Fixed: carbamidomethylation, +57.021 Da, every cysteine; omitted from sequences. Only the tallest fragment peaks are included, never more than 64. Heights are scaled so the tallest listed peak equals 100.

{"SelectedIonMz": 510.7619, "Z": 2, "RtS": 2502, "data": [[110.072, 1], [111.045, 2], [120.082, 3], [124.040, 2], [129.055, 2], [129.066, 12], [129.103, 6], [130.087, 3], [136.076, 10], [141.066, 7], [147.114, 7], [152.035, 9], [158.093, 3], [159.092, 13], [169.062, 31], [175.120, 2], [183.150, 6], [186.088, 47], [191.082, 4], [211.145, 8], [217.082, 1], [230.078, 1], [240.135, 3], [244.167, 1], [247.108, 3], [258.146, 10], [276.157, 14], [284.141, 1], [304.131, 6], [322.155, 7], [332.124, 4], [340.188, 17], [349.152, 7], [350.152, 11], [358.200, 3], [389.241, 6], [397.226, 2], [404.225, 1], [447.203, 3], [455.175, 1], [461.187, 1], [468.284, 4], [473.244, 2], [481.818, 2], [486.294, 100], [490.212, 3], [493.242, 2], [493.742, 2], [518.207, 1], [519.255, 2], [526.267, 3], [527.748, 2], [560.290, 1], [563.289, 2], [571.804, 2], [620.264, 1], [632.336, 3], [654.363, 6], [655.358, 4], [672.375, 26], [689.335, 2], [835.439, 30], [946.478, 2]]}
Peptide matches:
1. GQYWPLEK (secure, 99%)
Elemental formula: C49H69N11O13; Precursor mass error: +1.6 ppm; Intensity explained: 81%; Protein match: Tyrosine-protein phosphatase non-receptor type 9 (PTPN9, P43378); Position in protein: 413-420; Species: Homo sapiens; Precursor neutral mass: 1019.509 Da
Assignments: 129.10 [y1-H2O], 130.09 [y1-NH3], 136.08 [immonium Y], 147.11 [y1], 158.09 [a2], 159.09 [immonium W], 169.06 [b2-NH3], 183.15 [internal PL-CO], 186.09 [b2], 211.15 [internal PL], 258.15 [y2-H2O], 276.16 [y2], 284.14 [internal WP], 322.16 [internal YW-CO], 332.12 [b3-NH3], 340.19 [internal PLE], 349.15 [b3], 350.15 [internal YW], 389.24 [y3], 397.23 [internal WPL], 447.20 [internal YWP], 468.28 [y4-H2O], 473.24 [y7-H2O 2+], 486.29 [y4], 518.21 [b4-NH3], 526.27 [internal WPLE], 560.29 [internal YWPL], 654.36 [y5-H2O], 672.38 [y5], 835.44 [y6], 946.48 [y7-NH3]

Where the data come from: Species of origin: Homo sapiens. Spectra were acquired by HCD fragmentation.